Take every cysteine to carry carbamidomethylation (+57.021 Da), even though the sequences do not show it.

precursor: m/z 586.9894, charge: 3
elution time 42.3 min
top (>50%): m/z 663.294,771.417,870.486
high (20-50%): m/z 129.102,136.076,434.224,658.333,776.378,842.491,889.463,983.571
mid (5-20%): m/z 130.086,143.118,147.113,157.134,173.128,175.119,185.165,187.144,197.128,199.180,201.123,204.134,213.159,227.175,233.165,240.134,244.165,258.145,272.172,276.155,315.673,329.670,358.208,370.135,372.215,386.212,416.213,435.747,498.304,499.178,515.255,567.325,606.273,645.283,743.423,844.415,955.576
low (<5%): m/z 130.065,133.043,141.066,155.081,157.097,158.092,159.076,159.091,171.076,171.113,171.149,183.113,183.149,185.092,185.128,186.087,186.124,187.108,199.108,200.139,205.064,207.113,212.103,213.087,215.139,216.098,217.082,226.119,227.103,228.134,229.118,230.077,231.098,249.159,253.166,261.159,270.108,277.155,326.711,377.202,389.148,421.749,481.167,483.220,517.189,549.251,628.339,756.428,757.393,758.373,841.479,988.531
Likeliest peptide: LRLDCLVILGGN[+0.9840]GTEK, 99%
PTMs: deamidation on N12 | Chemical formula: C75H131N21O25S | Calculated mass: 1757.9346 Da | Precursor mass error: +6.7 ppm | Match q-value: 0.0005 | Order not fixed by the main ion series: L1-D4
Peak assignments:
m/z 663.294: y7
m/z 870.486: b7
m/z 771.417: b6
m/z 776.378: y8
m/z 658.333: b5
m/z 983.571: b8
m/z 129.102: y1-H2O
m/z 842.491: a7
m/z 889.463: y9
m/z 434.224: y4
m/z 743.423: a6
m/z 199.180: internal IL-CO
m/z 606.273: y6
m/z 498.304: b4
m/z 147.113: y1
m/z 955.576: a8
m/z 258.145: y2-H2O
m/z 185.165: internal LV-CO
m/z 276.155: y2
m/z 201.123: internal LD-CO
m/z 645.283: y7-H2O
m/z 130.086: y1-NH3
m/z 386.212: b6²⁺
m/z 227.175: internal IL
m/z 213.159: internal LV
m/z 143.118: internal LG-CO
m/z 329.670: b5²⁺
m/z 416.213: y4-H2O
m/z 435.747: b7²⁺
m/z 159.076: internal GT
m/z 549.251: y5
m/z 229.118: internal LD
m/z 133.043: immonium C(cam)
m/z 230.077: internal GGN[+0.9840]
m/z 377.202: y3
m/z 171.113: internal LG
m/z 389.148: internal LDC
m/z 253.166: b2-NH3
m/z 228.134: internal LGG
m/z 758.373: y8-H2O
m/z 988.531: y10
m/z 213.087: internal TE-H2O
m/z 141.066: internal GT-H2O
m/z 231.098: internal TE

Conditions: Sample organism: Roseburia intestinalis L1-82. Experimental condition: strain: L1-82; genome: PRJNA30005; medium: YCFA with 0.5% glucose; time: mid-exponential phase. Cleaved with trypsin. For these measurements the instrument was Q Exactive and fragmentation was done by HCD.